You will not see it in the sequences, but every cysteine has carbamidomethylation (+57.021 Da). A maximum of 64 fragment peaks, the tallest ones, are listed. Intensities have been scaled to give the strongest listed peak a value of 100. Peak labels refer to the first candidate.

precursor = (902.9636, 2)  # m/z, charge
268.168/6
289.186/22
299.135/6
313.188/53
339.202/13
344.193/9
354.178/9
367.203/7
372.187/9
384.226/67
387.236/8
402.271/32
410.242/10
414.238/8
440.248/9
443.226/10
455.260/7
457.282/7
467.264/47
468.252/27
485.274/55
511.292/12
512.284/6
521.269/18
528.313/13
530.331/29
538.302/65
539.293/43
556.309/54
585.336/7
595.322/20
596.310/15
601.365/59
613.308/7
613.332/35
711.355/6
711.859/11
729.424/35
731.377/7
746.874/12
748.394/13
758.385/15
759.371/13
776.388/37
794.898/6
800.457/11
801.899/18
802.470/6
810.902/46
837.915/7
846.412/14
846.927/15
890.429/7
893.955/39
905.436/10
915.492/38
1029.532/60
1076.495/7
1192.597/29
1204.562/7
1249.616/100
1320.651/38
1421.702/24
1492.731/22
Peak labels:
y3 +AAK 289.186
y4 +L 402.271
y5 +Q 530.331
y6 +A 601.365
y7 +Q 729.424
y8 +A 800.457
y9 +D 915.492
y10 +N 1029.532
y11 +Y 1192.597
y12 +G 1249.616
y13 +A 1320.651
y14 +T 1421.702
y14 2+ 711.355
y15 +A 1492.731
y15 2+ 746.874
y16 2+ +Q 810.902
y17 2+ +A 846.412
b3 +LAQ 313.188
b4 +A 384.226
b5 +T 485.274
b6 +A 556.309
b7 +G 613.332
b8 +Y 776.388
b9 +N 890.429
b11 +DA 1076.495
b12 +Q 1204.562
y16-H2O 2+ 801.899
y17-NH3 2+ 837.915
b4-NH3 367.203
b5-H2O 467.264
b5-NH3 468.252
b6-H2O 538.302
b7-H2O 595.322
b7-NH3 596.310
b8-H2O 758.385
b8-NH3 759.371
a6 528.313
a7 585.336
a8 748.394
prec-H2O 2+ 893.955
int AQAT 372.187
y14 2+ M+1 711.859
Match: LAQATAGYNDAQAQLAAK
Confidence: almost certain
Mods: none
Molecular formula: C77H125N23O27
Calculated monoisotopic mass: 1803.9115 Da
Bonds covered: 15 of 17
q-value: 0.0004
Protein: AAA+ ATPase domain-containing protein (EDS130_LOCUS8074, A0A813XL64)
Residues: 3416-3433
Observed mass: 1803.913 Da
Order not fixed by the main ion series: A16-K18

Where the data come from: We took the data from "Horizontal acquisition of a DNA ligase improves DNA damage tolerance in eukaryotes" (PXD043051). The sample was taken from Adineta vaga. Sample details: material: whole animal soluble protein extract. Digest: trypsin. Acquisition was done on timsTOF Pro.